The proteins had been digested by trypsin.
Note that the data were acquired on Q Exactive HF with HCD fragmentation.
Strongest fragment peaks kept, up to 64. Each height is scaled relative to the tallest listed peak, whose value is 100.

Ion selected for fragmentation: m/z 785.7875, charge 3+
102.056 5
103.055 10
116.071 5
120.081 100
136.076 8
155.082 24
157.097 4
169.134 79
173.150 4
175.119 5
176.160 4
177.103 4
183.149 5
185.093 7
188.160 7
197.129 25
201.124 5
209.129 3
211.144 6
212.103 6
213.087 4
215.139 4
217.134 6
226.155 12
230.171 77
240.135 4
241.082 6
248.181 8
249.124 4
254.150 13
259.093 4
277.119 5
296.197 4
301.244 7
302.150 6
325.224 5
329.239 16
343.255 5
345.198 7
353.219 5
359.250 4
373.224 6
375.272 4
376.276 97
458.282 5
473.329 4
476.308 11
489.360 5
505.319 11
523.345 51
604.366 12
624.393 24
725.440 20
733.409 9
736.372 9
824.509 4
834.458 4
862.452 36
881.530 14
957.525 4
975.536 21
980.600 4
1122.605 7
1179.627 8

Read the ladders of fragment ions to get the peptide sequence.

The uncharged mass of the precursor at m/z 785.7875 (3+) is 2354.341 Da.

Reading the y ions from the C-terminus, with water plus a proton (19.018) as the start:
y1 376.276: +357.258 = K(+229.16)
y2 523.345: +147.069 = F
y3 624.393: +101.048 = T
y4 725.440: +101.047 = T
y5 824.509: +99.069 = V
y6 881.530: +57.021 = G
y7 980.600: +99.070 = V
Last y ion to whole peptide (MH+): 1374.75 = a gap, left open

From the N-terminus, the b series, with one proton (1.007) as its origin:
b1 329.239: +328.232 = V with the terminal +229.16
b2 476.308: +147.069 = F
b3 604.366: +128.058 = Q
b4 733.409: +129.043 = E
b5 862.452: +129.043 = E
b6 975.536: +113.084 = L/I
b7 1122.605: +147.069 = F
b8 1179.627: +57.022 = G

Joining the ladders at b 1179.627 and y 980.600: 196.13 = a gap that could be P + V

Result: [TMT6plex]-VFQEELFG{196.13}VGVTTFK[TMT6plex], incomplete where a mass is shown. L is written for L/I.

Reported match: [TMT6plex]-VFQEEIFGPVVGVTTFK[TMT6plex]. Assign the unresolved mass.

196.13 = PV (calculated 196.121)
Calculated mass 2354.329 Da; observed 2354.341 Da.

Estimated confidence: 0.99
Peak labels: 376.276 (y1), 523.345 (y2), 624.393 (y3), 725.440 (y4), 824.509 (y5), 881.530 (y6), 980.600 (y7), 329.239 (b1), 476.308 (b2), 604.366 (b3), 733.409 (b4), 862.452 (b5), 975.536 (b6), 1122.605 (b7), 1179.627 (b8), 359.250 (y1-NH3), 957.525 (b6-H2O), 301.244 (a1), 834.458 (a5), 155.082 (internal-GP), 157.097 (internal-VG), 169.134 (internal-PV-CO), 197.129 (internal-PV), 201.124 (internal-VT), 241.082 (internal-EE-H2O), 249.124 (internal-TF), 254.150 (internal-GPV), 259.093 (internal-EE), 296.197 (internal-PVV), 302.150 (internal-FGP), 353.219 (internal-GPVV), 102.056 (E immonium), 120.081 (F immonium), 230.171 (intact tag)